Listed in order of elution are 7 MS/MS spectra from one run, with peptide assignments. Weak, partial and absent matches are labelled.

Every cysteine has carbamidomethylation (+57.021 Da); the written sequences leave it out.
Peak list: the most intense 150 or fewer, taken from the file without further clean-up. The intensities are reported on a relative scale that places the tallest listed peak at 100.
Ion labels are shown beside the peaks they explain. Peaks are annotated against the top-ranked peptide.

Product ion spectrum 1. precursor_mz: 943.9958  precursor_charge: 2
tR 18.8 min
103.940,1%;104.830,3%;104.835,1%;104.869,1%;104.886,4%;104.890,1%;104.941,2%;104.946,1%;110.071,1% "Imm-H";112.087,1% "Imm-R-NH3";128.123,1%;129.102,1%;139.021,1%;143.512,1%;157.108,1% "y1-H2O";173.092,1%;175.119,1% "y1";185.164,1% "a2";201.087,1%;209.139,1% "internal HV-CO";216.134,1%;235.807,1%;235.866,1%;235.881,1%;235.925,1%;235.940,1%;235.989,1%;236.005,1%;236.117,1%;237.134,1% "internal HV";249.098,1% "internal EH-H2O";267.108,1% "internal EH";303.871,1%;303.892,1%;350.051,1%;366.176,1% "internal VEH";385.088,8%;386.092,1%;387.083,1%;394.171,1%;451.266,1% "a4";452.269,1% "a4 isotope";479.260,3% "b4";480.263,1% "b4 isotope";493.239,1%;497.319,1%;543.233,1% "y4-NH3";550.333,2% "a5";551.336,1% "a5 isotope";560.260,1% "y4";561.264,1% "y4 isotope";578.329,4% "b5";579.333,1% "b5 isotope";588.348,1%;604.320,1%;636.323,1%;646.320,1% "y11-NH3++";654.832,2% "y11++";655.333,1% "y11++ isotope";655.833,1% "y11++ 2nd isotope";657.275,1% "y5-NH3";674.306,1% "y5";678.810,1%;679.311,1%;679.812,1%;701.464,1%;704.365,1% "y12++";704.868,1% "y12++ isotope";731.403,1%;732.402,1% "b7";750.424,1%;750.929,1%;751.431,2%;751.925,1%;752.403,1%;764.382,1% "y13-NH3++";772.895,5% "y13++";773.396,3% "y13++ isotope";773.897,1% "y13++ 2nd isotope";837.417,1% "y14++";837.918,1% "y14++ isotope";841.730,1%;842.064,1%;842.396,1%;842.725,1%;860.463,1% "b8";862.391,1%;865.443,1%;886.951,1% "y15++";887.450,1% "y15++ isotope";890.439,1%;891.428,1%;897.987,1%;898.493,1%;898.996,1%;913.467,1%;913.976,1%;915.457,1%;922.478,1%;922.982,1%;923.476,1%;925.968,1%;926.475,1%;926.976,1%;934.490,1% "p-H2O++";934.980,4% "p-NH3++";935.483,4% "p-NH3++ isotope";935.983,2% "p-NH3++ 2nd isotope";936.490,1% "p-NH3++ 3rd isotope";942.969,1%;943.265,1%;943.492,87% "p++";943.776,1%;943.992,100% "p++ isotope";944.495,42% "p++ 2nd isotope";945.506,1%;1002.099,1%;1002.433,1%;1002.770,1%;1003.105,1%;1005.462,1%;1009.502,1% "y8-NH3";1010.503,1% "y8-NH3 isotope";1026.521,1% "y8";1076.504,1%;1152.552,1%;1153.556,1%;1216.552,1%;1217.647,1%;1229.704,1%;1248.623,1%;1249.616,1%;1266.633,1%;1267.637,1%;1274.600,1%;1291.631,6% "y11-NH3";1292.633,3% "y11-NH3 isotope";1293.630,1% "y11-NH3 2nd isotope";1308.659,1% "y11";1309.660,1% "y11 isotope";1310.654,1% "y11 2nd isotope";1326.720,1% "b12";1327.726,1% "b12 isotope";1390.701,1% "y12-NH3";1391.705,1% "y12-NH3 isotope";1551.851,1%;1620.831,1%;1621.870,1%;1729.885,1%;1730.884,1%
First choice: LVEHVPGQPVRNPQCR selected as M+1, probability 99%

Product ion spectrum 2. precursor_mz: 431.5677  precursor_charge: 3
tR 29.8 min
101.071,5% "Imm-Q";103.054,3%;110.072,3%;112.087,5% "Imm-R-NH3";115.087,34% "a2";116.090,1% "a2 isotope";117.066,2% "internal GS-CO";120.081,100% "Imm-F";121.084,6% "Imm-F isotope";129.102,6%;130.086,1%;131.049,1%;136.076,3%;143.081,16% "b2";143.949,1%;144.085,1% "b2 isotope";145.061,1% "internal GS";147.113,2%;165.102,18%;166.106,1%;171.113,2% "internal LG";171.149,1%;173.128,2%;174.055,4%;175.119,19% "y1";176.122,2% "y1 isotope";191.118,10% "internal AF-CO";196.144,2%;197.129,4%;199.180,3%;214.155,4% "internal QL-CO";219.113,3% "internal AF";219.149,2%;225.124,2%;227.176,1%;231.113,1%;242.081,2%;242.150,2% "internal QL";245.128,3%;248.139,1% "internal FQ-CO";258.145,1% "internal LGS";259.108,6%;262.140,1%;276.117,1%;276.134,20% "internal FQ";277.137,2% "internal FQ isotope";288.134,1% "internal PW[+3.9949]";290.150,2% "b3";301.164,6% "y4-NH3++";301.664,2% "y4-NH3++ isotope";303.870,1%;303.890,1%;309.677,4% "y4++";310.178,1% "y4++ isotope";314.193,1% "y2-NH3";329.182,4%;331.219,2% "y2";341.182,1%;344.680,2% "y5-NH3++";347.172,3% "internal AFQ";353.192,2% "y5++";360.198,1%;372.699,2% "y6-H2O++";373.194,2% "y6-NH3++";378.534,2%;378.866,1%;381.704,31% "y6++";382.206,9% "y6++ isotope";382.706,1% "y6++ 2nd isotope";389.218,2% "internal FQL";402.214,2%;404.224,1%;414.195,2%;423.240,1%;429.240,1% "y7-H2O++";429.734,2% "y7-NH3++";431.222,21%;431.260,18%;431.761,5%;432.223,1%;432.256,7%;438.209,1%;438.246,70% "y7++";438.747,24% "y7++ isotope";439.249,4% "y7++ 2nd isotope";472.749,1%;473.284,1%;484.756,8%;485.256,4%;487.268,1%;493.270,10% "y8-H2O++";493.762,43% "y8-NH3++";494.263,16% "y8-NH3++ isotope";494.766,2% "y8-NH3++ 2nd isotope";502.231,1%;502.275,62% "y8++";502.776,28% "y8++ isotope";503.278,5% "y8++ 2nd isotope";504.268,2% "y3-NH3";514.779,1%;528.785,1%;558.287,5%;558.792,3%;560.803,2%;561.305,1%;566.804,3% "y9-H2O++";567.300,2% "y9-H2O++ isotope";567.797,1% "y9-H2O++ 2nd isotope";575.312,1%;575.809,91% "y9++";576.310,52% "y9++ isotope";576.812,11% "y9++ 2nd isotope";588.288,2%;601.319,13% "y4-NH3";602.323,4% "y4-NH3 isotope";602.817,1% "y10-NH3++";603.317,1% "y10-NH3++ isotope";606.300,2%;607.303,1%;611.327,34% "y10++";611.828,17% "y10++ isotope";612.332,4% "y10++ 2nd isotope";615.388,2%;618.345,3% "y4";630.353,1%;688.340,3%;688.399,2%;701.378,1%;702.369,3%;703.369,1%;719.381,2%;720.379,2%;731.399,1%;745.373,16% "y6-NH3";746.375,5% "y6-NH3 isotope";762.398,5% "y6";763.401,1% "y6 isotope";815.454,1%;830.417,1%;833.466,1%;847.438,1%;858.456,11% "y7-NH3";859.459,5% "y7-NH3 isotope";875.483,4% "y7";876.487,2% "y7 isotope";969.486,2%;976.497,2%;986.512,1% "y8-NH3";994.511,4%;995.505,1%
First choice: AAFQLGSPW[+3.9949]RR, probability 90%

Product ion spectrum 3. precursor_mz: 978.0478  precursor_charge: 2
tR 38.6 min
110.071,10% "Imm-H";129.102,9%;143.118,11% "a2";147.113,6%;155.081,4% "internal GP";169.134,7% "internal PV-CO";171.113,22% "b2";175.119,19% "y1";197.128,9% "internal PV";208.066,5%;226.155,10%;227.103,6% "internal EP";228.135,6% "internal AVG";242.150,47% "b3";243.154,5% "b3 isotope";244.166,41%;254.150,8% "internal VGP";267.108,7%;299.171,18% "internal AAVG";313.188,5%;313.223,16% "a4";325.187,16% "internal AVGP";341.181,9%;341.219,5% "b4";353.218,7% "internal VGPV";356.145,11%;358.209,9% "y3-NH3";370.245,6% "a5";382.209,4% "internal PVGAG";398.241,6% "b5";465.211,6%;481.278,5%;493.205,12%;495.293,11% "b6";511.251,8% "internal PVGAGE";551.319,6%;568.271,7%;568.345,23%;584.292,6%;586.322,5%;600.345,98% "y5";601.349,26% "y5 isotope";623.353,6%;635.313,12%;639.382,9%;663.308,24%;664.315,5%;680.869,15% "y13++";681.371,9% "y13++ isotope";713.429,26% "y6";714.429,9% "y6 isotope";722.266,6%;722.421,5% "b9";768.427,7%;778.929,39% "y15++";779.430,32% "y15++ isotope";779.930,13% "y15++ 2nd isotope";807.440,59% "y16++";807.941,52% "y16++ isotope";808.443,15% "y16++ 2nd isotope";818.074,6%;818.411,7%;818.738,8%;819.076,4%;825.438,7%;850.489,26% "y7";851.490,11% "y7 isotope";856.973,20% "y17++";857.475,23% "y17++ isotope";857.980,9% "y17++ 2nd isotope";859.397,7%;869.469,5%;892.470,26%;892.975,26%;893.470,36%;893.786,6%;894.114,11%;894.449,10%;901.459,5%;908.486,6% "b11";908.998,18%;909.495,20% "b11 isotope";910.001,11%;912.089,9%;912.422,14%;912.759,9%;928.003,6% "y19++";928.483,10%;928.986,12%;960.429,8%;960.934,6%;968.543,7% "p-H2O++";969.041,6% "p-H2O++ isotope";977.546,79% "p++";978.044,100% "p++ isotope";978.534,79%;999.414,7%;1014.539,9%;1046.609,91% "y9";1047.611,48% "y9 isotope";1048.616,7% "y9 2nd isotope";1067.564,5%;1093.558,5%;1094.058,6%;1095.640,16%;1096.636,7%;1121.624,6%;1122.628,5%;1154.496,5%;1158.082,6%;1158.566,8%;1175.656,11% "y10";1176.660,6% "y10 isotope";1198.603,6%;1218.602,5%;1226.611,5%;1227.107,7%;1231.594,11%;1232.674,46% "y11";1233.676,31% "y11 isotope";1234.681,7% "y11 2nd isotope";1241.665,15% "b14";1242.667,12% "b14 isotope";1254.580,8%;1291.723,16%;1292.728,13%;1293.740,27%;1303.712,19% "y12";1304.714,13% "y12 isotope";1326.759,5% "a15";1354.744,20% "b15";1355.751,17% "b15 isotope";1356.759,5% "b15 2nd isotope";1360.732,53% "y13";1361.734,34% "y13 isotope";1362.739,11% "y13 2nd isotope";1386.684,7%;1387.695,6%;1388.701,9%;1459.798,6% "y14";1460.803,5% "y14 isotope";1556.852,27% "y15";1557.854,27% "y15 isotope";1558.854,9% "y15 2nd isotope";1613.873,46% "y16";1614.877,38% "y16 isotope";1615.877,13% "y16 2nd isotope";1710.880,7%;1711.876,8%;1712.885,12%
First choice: VAAVGPVGAGEPVHLPQTVR selected as M+1, probability 99%

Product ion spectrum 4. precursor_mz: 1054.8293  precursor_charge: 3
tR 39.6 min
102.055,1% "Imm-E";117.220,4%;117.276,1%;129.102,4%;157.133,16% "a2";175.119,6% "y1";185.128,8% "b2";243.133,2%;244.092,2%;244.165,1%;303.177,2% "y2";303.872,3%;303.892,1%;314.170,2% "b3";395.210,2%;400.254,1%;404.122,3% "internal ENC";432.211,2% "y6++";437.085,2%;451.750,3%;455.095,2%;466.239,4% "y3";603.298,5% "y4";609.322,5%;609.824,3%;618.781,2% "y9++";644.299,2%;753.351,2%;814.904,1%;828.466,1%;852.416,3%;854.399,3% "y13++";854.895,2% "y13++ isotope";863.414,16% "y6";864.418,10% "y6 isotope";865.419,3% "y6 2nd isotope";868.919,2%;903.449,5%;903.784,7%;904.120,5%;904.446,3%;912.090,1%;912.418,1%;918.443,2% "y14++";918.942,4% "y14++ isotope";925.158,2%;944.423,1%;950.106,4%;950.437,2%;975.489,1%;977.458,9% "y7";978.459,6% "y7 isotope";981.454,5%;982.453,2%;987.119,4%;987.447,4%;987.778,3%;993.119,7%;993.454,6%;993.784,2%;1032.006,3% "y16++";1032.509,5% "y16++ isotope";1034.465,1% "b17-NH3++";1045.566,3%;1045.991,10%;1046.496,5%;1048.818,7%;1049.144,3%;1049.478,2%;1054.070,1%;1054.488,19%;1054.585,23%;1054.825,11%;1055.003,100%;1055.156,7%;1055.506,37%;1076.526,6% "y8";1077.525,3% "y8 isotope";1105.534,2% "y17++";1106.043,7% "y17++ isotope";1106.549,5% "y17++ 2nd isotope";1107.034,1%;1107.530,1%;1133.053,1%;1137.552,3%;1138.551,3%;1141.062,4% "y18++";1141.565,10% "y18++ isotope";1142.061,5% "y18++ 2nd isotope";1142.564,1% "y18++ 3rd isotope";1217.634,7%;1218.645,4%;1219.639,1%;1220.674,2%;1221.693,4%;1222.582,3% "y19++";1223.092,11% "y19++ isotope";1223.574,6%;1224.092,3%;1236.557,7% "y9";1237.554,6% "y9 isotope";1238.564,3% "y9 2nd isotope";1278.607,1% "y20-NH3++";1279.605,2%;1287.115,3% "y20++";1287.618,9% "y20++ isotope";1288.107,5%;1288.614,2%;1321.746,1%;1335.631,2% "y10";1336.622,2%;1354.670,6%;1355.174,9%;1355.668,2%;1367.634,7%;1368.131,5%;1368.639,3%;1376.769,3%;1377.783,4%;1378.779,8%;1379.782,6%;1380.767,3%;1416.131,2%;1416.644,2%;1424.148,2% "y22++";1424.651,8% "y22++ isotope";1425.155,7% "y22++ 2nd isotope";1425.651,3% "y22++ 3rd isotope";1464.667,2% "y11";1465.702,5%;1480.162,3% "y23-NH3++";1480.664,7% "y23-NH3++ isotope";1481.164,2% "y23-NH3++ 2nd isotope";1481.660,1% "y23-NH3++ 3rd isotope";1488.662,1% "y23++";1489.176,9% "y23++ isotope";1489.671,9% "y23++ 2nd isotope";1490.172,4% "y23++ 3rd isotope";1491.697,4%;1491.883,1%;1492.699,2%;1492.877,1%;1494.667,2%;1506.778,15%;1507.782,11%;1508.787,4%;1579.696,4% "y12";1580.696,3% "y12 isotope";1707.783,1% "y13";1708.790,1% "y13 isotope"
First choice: AIENCEYAFNLKKDEVCVNPYHYQR selected as M+2, probability 98%

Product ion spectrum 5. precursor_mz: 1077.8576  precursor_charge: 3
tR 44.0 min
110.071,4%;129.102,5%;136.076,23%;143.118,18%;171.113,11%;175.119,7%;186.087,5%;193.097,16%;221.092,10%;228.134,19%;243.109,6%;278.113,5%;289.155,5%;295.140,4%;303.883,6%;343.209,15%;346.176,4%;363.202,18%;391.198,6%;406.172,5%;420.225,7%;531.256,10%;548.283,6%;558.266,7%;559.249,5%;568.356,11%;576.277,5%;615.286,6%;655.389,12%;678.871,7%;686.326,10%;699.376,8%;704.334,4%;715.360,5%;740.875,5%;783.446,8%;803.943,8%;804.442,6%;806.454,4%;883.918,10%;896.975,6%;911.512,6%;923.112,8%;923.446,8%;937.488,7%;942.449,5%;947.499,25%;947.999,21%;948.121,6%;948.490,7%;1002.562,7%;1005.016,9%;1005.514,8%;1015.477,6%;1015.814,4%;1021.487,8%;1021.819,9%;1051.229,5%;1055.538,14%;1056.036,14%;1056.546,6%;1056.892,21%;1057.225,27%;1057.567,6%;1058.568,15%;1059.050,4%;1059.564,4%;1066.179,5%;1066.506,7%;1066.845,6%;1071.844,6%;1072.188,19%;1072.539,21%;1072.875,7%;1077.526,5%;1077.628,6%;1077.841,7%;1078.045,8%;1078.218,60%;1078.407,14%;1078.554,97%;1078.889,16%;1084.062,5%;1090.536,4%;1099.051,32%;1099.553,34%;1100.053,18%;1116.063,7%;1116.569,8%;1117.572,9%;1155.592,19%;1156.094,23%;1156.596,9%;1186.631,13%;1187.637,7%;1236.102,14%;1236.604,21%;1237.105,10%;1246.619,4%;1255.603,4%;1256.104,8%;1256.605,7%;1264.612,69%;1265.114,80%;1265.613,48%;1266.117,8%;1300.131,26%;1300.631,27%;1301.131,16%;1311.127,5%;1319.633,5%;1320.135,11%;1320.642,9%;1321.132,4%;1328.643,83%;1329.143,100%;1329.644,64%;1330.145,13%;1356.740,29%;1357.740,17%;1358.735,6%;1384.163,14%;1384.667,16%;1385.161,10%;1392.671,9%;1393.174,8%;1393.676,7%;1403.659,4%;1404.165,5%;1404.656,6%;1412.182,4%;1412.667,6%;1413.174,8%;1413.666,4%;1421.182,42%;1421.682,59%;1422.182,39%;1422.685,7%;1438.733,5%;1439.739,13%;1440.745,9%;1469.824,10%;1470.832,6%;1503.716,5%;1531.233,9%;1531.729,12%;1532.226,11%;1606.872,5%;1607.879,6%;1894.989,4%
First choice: no confident match

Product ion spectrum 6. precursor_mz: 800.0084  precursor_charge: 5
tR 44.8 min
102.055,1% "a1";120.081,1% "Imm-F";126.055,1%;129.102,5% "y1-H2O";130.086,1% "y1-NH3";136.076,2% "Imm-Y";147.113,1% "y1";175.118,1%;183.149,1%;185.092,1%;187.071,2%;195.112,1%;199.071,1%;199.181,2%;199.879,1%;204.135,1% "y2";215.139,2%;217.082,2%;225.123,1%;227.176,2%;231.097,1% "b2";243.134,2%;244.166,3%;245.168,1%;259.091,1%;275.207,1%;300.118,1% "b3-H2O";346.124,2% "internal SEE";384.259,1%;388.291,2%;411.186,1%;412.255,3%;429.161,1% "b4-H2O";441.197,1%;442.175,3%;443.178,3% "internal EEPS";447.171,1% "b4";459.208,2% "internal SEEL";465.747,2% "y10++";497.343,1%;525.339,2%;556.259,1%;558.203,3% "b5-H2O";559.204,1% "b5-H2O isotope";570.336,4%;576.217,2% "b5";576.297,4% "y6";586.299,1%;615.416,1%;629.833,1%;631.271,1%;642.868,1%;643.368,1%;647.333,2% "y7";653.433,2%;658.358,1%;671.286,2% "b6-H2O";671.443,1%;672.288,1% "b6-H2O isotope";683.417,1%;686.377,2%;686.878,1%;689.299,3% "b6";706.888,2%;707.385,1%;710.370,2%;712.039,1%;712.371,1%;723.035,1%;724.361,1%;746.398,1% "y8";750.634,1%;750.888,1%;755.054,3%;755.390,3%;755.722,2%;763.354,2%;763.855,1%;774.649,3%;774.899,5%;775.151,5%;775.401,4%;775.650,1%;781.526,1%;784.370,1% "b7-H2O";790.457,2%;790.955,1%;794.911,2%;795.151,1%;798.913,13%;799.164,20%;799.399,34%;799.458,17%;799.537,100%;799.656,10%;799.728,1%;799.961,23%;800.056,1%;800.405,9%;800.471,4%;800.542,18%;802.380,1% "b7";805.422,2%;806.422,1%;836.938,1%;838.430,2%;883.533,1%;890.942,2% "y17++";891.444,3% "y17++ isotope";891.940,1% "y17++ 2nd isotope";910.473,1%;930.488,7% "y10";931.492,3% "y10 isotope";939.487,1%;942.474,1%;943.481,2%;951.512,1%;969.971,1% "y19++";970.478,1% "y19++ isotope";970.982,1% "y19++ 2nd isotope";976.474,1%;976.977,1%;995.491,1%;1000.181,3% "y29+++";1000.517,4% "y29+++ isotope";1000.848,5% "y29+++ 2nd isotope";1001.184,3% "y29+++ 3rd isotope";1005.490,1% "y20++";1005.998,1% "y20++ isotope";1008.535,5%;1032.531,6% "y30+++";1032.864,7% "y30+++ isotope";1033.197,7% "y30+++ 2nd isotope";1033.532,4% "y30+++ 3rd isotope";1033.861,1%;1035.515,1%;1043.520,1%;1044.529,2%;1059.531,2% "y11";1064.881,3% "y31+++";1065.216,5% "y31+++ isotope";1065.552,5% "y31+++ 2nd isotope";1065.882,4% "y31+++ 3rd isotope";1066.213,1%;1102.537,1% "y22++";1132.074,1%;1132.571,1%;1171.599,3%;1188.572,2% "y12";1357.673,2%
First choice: ETSEELLPPPVQTQIKGHASAPYFGKEEPSVAPSSTGK selected as M+2, probability 85%

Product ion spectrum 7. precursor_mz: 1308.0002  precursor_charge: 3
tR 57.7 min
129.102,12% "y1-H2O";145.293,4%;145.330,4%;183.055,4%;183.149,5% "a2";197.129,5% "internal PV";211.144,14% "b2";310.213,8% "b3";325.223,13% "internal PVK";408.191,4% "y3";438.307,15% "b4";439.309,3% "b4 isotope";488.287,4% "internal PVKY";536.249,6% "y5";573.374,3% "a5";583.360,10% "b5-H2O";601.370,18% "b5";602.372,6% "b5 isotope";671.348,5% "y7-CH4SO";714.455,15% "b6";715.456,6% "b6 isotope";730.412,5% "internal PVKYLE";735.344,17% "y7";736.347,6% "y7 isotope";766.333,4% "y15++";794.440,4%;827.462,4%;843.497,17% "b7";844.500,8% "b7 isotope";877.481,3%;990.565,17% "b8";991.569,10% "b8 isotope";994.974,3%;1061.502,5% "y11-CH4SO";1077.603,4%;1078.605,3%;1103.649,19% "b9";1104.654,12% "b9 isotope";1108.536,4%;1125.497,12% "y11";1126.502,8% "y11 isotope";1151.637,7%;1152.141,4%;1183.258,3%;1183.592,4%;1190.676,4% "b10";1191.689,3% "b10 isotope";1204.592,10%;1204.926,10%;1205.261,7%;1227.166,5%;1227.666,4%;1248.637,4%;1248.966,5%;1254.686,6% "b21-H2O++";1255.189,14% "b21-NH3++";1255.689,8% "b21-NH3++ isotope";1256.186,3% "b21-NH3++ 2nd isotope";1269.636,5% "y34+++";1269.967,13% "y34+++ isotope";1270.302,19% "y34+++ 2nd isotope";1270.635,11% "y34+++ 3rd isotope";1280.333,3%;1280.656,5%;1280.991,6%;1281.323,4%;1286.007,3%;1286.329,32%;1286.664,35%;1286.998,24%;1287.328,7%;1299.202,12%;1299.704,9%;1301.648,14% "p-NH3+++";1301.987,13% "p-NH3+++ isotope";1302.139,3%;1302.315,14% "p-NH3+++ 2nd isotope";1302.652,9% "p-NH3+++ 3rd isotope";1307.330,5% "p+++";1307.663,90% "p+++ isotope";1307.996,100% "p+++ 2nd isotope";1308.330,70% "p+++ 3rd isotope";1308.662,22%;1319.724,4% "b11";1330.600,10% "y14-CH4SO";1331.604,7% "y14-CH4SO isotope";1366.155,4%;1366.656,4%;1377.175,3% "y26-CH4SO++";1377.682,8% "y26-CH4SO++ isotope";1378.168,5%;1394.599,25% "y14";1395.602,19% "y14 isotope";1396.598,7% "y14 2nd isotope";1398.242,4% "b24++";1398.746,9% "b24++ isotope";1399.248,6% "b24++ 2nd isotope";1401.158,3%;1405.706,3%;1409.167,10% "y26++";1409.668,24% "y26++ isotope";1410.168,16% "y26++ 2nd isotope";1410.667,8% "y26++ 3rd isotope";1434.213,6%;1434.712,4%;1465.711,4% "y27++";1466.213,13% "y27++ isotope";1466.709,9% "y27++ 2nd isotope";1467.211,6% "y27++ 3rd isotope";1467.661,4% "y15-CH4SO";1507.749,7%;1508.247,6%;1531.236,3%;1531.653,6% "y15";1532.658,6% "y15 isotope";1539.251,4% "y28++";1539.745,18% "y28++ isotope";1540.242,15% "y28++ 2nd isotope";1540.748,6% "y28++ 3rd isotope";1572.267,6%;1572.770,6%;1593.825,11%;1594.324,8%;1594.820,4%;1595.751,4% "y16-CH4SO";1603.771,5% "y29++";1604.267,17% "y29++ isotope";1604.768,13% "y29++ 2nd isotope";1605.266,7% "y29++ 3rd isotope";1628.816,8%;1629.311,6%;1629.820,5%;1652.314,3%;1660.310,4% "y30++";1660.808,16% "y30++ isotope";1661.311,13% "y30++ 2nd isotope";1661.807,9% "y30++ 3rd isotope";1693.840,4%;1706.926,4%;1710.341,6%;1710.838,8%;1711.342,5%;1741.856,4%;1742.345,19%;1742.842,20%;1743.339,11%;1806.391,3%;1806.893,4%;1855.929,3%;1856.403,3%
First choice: IPVKYLEFISECIIQVLQSKHPGDFGADAQGAM[+15.9949]NK selected as M+2, probability 98%

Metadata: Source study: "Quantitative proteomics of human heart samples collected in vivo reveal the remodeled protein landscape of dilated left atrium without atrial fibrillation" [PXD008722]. Taxonomy: Homo sapiens. Recorded for this sample: material: right atrium biopsy; clinical group: mitral valve regurgitation; fraction: 7. The peptides result from digestion with trypsin. These are HCD spectra acquired on Q Exactive.